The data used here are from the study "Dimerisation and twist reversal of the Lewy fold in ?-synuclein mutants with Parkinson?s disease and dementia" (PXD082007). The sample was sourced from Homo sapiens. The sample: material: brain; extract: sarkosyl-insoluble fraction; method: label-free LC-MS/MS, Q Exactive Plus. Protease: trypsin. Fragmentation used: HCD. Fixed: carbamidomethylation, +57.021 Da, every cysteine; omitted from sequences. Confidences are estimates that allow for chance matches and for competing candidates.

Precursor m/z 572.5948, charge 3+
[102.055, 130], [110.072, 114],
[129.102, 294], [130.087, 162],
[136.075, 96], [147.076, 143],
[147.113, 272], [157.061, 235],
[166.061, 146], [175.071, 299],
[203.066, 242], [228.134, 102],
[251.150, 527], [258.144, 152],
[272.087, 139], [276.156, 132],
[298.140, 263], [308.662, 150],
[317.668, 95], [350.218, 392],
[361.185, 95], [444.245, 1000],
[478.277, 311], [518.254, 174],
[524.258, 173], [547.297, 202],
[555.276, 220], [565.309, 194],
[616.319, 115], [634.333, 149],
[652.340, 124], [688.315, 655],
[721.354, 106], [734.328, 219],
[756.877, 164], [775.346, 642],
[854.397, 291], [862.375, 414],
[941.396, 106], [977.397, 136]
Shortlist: {"IHVQSSSDSSDEPAEK": 0.99}
Mods: none | Mass error: -1.2 ppm | Cleavages seen: 12 of 15 | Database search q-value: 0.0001 | Organism: Homo sapiens | Order not fixed by the main ion series: I1-H2, D11-E12, P13-A14
Fragment assignments:
Imm-E: 102.055
Imm-H: 110.072
y1-H2O: 129.102
y1-NH3: 130.087
SS-CO internal: 147.076
y1: 147.113
SS-H2O internal: 157.061
SS internal: 175.071
SD internal: 203.066
VQ internal: 228.134
b2: 251.150
y2-H2O: 258.144
y2: 276.156
EPA internal: 298.140
b6-H2O^2+: 317.668
b3: 350.218
b7-H2O^2+: 361.185
y4: 444.245
b4: 478.277
b5-H2O: 547.297
y5-H2O: 555.276
b5: 565.309
b6-H2O: 634.333
b6: 652.340
y6: 688.315
y7: 775.346
b8: 854.397
y8: 862.375
y9: 977.397